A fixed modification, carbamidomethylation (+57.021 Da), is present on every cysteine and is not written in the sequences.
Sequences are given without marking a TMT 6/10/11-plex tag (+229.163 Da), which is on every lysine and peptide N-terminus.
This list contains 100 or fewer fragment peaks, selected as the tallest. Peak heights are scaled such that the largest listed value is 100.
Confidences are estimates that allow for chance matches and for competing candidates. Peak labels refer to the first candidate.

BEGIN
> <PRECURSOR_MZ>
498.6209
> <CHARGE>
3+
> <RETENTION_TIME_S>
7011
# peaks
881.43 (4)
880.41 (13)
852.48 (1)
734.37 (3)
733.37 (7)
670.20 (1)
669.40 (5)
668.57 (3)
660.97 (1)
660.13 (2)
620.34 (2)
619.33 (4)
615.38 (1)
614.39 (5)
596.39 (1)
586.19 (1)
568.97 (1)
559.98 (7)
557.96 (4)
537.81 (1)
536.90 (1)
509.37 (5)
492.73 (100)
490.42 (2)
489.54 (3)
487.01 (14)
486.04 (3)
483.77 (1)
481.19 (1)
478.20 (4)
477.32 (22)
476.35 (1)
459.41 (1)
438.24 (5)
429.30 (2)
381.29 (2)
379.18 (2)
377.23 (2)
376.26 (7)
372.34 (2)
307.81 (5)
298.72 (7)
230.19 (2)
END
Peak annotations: 492.73 (parent-H2O^3+), 477.32 (y2), 880.41 (b5), 733.37 (b4), 376.26 (y1), 509.37 (b6^2+), 614.39 (y3), 307.81 (y3^2+), 438.24 (y5^2+), 478.20 (y2 M+1), 619.33 (b3), 881.43 (b5 M+1), 734.37 (b4 M+1), 429.30 (y5-H2O^2+), 372.34 (y4-H2O^2+), 620.34 (b3 M+1), 615.38 (y3 M+1)
Likeliest peptide: FIENFHTK (confident, 99%)
Formula: C65[13C]8H110N14[15N]2O17
Calculated monoisotopic mass: 1492.8444 Da
Precursor error: -2.4 ppm
Share of listed intensity explained: 73%
Order not fixed by the main ion series: F1-E3

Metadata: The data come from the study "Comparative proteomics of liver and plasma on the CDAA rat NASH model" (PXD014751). Organism: Rattus norvegicus. The sample: strain: Han Wistar (RjHan:WI); time: 12 weeks on diet; diet: CDAA and CSAA animals mixed in one TMT plex. The proteins were cleaved with trypsin. Spectra were recorded on Orbitrap Fusion Lumos using CID fragmentation. Expect fragment mass errors of up to 0.5 m/z.